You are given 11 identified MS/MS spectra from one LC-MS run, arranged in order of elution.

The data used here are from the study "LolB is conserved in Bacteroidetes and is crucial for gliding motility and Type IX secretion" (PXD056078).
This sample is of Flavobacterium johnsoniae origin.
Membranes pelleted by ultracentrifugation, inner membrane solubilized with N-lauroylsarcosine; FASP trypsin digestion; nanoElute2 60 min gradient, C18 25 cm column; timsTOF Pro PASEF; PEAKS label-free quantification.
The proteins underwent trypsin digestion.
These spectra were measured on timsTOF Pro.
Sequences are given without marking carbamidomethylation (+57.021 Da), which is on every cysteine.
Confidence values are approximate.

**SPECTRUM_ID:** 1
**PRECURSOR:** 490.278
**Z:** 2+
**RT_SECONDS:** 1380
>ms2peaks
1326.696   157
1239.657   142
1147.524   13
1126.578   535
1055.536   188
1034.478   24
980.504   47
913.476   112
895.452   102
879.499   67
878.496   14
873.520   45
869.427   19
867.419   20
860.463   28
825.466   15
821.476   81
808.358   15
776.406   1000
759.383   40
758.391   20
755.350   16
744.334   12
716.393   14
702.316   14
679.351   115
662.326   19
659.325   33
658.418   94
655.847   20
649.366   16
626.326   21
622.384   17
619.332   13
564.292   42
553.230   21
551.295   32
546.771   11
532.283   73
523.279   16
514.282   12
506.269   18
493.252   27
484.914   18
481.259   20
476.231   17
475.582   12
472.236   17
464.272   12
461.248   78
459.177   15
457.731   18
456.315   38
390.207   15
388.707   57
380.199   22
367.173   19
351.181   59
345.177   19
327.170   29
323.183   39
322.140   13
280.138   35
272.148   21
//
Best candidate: TGYTTPIVK
ID confidence: 0.90
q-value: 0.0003
Ions assigned:
ion	m/z
b3	322.140
y4	456.315
y6	658.418
y7	821.476
y8	878.496
Probable co-eluting peptide: GSSLAAAHPFAATGGR/3 at m/z 490.92, with b4 345.177, y4 390.207, y5 461.248, y6 532.283, y7 679.351, y8 776.406, y11 1055.536, y12 1126.578, y13 1239.657, y14 1326.696

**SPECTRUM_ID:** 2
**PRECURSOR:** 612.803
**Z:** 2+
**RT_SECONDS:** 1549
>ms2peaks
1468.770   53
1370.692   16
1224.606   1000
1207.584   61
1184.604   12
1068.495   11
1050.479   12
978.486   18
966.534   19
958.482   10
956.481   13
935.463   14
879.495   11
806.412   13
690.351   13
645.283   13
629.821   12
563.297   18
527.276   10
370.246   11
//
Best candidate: RFYLPEEDR
ID confidence: 0.90
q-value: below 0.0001
Species: Flavobacterium johnsoniae
Ions assigned:
ion	m/z
b4-17	563.297
y5	645.283
b6	806.412
b7	935.463
b8	1050.479
y8	1068.495

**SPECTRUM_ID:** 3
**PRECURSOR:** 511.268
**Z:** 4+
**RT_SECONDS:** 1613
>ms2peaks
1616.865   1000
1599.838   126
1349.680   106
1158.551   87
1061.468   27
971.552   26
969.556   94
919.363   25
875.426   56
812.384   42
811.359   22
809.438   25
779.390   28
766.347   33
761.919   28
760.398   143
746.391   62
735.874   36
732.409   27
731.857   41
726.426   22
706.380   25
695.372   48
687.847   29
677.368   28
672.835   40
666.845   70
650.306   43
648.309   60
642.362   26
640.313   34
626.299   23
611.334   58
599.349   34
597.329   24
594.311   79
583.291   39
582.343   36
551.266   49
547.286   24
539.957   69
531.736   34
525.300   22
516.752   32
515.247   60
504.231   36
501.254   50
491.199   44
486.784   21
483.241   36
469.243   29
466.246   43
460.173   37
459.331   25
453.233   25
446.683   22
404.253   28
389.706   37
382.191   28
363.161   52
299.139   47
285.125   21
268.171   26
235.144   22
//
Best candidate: VYYPGLENHPFHEIAKK
ID confidence: 0.90
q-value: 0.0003
Species: Flavobacterium johnsoniae
Ions assigned:
ion	m/z
a2	235.144
internal-HPF	382.191
y4	459.331
internal-PGLENH	648.309
b11-18^2	650.306
y11-17^2	666.845
y13^2	760.398
b15-18^2	875.426
y8	969.556
y14-17	1599.838
y14	1616.865

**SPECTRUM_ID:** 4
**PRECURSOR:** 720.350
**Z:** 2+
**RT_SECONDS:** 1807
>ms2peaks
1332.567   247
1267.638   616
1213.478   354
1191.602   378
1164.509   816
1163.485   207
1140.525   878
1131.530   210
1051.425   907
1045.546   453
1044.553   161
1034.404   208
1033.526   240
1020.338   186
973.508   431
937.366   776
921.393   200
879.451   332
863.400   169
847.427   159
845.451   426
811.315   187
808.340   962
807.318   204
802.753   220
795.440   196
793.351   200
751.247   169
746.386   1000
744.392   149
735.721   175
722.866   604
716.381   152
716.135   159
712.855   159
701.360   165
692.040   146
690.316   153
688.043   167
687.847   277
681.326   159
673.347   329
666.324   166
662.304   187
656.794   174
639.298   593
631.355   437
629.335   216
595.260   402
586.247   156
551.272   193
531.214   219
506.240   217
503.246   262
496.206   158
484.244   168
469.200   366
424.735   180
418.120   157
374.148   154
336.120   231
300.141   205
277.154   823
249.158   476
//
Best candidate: M[Oxidation]TFAQVDSIAQGR
ID confidence: 0.99
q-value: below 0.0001
Ions assigned:
ion	m/z
b5	595.260
y6	631.355
y7	746.386
y8	845.451
y9	973.508
y10	1044.553
y11	1191.602

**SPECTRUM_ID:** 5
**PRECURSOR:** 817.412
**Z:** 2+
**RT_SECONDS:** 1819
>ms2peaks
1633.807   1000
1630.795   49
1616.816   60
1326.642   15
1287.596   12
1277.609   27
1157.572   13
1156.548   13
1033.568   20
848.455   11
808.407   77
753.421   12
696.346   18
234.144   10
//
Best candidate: ELNDEGKIQEMISK
ID confidence: 0.90
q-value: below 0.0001
Species: Flavobacterium johnsoniae
Ions assigned:
ion	m/z
y2	234.144
y12^2	696.346
p-18^2	808.407
y7	848.455
y9	1033.568
b10	1156.548
b11	1287.596
p	1633.807

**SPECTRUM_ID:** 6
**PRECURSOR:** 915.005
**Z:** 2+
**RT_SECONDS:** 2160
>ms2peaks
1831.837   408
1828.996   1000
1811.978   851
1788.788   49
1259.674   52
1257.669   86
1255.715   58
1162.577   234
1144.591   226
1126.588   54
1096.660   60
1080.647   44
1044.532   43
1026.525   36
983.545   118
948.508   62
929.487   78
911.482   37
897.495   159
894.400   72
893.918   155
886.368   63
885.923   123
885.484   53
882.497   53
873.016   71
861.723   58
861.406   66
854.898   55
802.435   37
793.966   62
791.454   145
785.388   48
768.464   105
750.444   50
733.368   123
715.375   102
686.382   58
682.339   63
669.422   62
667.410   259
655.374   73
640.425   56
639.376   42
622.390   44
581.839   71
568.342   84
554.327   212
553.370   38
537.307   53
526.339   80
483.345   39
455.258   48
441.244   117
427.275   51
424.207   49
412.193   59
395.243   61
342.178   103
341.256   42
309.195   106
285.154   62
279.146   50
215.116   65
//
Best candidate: GGQVVLLTNTLASPTTEK
ID confidence: 0.99
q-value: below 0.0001
Species: Flavobacterium johnsoniae
Ions assigned:
ion	m/z
a3	215.116
internal-GQV	285.154
b4	342.178
b5	441.244
b6-17	537.307
b6	554.327
b7	667.410
y7	733.368
b8-18	750.444
b8	768.464
b9	882.497
y9-18	929.487
b10	983.545
y10-17	1044.532
y11-18	1144.591
y11	1162.577
y12-18	1257.669
p	1828.996

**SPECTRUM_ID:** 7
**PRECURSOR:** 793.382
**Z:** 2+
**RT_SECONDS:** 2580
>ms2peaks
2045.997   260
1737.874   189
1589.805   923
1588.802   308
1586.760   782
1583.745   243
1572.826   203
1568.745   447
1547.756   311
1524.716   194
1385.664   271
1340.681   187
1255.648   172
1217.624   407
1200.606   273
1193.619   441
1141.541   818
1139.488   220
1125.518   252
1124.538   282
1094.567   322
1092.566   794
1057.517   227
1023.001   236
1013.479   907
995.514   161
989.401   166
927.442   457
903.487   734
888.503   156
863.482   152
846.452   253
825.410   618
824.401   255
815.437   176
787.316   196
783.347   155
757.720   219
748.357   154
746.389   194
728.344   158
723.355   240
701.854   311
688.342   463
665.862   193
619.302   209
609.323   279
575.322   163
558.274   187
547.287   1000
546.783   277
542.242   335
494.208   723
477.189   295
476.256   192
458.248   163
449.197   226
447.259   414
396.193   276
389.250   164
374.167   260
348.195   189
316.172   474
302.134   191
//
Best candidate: MNFTPSLTFSDPTK
ID confidence: 0.90
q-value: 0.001
Species: Flavobacterium johnsoniae
Ions assigned:
ion	m/z
b4-17	477.189
b4	494.208
y10^2	546.783
y9	995.514
y10	1092.566
y11	1193.619
y12	1340.681

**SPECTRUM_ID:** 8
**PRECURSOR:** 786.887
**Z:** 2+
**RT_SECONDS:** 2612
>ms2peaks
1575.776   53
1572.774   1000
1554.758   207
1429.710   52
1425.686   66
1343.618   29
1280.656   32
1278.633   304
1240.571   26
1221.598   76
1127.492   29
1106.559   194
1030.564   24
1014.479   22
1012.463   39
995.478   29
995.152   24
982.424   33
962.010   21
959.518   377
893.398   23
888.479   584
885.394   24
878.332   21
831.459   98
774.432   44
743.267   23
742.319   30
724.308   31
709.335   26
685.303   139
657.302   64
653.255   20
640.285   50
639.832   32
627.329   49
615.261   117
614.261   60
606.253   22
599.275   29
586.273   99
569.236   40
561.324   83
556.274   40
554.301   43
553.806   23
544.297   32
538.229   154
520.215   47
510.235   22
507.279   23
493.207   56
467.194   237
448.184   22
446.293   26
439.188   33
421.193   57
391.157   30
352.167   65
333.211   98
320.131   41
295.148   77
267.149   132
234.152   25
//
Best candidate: FFGDFAGGNVDIVSK
ID confidence: 0.99
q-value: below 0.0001
Species: Flavobacterium johnsoniae
Ions assigned:
ion	m/z
a2	267.149
b2	295.148
y3	333.211
b3	352.167
y4	446.293
b4	467.194
y5-17	544.297
y11^2	553.806
y5	561.324
b5	614.261
y13^2	639.832
a6	657.302
b6	685.303
b7-18	724.308
b7	742.319
y7	774.432
y8	831.459
y9	888.479
y10	959.518
b10	1012.463
b11	1127.492
y12	1221.598
b12	1240.571
y13	1278.633
y14	1425.686
p	1572.774

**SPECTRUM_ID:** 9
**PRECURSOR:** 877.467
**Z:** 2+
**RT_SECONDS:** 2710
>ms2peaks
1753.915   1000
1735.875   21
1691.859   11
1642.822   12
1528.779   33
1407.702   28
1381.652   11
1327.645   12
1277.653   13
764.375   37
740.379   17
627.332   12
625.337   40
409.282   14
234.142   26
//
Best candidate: IITVGDKWTDFMISK
ID confidence: 0.90
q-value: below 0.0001
Ions assigned:
ion	m/z
y2	234.142
b4-18	409.282
y5	625.337
y6	740.379
y13^2	764.375
y11	1327.645
b12	1407.702
p	1753.915

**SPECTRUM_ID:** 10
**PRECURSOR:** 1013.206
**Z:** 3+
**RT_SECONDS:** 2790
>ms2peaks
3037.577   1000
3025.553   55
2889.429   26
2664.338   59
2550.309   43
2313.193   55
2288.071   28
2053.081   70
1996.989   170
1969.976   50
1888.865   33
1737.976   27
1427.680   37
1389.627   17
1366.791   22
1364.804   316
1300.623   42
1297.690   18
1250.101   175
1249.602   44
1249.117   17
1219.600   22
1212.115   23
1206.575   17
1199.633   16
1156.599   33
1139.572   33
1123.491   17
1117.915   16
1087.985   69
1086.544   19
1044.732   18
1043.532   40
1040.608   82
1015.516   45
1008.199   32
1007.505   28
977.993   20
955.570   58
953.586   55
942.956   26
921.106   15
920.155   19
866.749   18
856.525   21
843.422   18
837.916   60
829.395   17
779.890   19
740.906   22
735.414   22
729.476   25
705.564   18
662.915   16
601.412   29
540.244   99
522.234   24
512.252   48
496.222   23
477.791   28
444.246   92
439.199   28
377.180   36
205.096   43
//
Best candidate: KSDIPVDMVTASGSGLDPNISPQGALIQVK
ID confidence: 0.90
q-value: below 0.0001
Species: Flavobacterium johnsoniae
Ions assigned:
ion	m/z
b4	444.246
b16^2	779.890
y8	856.525
b19^2	942.956
y9	953.586
p-17^3	1007.505
y10	1040.608
b10	1086.544
b11-18	1139.572
y24^2	1199.633
b25^2	1219.600
y26^2	1297.690
y13	1364.804
b15-18	1427.680
y21	2053.081
b27	2664.338
p	3037.577

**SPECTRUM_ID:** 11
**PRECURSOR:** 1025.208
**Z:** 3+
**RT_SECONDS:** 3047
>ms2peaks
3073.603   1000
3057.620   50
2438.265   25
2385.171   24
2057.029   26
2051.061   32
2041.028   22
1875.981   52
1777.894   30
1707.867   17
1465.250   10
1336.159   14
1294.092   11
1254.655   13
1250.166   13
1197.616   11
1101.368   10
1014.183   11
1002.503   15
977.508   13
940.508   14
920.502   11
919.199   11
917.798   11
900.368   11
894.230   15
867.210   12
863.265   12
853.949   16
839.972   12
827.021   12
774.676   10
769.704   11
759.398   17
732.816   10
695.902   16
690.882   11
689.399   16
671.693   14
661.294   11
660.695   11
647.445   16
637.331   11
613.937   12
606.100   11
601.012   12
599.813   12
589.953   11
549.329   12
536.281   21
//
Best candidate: KNYAVIKPTVNSDFEAVYNGILTNFQK
ID confidence: 0.90
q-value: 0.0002
Ions assigned:
ion	m/z
y4	536.281
b10-17^2	549.329
y5	637.331
b6	689.399
b15^2	853.949
y8	920.502
y10	1197.616
b16	1777.894
y18-18	2041.028
y21	2385.171